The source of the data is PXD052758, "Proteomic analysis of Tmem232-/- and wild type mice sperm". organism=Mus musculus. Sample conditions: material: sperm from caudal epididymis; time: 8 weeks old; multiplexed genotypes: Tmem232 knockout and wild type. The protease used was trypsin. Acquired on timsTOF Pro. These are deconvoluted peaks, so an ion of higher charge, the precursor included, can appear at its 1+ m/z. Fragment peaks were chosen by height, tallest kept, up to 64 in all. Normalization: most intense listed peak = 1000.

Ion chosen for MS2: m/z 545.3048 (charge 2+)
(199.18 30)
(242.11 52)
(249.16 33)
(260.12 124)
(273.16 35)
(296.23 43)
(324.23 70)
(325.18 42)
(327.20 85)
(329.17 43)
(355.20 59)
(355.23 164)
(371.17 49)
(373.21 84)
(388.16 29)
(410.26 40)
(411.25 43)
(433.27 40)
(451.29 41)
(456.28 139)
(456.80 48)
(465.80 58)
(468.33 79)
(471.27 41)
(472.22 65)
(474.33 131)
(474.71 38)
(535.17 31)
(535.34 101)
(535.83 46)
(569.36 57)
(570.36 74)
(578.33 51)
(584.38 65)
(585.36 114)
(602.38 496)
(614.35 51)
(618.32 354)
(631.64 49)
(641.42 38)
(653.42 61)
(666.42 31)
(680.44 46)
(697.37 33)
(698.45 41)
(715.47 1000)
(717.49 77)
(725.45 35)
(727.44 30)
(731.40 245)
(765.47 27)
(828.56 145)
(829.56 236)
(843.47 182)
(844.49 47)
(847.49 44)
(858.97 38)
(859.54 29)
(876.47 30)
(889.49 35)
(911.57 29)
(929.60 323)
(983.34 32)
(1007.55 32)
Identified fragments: nothing assigned
Sequences that fit: unidentified